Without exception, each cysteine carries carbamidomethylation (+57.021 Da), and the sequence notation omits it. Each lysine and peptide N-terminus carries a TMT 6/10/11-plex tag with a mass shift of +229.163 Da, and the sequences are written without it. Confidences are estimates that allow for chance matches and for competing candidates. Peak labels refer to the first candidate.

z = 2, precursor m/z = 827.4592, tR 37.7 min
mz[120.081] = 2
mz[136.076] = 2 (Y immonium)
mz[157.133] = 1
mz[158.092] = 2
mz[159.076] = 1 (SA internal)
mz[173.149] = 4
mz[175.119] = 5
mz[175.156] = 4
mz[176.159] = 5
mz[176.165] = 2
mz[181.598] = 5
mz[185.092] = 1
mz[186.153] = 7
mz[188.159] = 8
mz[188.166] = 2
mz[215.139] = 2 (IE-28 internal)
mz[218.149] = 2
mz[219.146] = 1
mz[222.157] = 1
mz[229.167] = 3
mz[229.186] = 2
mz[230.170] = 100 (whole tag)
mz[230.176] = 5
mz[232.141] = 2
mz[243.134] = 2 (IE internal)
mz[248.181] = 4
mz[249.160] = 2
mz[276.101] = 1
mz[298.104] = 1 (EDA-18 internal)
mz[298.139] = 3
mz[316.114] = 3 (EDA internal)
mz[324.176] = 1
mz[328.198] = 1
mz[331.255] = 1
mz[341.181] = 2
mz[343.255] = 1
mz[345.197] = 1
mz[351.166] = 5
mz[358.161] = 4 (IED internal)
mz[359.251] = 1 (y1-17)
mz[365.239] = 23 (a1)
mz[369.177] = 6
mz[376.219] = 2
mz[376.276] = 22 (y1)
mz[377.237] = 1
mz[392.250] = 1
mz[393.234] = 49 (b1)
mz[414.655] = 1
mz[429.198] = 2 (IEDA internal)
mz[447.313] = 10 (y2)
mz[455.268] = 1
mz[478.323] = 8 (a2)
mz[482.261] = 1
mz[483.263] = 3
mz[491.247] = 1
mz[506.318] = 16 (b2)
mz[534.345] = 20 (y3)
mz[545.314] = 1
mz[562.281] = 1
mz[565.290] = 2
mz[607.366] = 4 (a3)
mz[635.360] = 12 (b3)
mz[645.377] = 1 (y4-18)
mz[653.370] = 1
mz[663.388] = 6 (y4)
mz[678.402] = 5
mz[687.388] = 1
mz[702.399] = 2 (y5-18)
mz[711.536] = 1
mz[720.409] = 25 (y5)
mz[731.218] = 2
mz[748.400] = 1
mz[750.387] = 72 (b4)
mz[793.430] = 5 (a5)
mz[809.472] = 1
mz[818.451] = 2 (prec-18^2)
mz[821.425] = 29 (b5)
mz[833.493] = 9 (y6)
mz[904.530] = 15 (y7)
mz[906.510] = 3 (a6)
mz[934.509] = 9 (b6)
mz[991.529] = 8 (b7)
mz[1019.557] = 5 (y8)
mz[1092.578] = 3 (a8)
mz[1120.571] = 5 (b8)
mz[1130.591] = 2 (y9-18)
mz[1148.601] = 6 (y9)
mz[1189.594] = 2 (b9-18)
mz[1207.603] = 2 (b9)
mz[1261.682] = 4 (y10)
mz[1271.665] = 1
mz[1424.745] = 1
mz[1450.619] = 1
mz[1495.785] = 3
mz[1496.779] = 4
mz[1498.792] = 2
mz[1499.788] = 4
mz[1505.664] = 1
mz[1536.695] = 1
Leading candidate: YIEDAIGESAK
Assignment confidence: 0.99
Modified residues: only the fixed ones | Chemical formula: C68[13C]8H122N14[15N]2O24 | Calculated mass: 1652.9027 Da | Error: +0.7 ppm | Species: Rattus norvegicus | Neutral mass: 1652.904 Da

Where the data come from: The sample under study is from Rattus norvegicus. Experimental condition: material: whole brain. The digestion used trypsin. Acquisition: HCD on Orbitrap Fusion.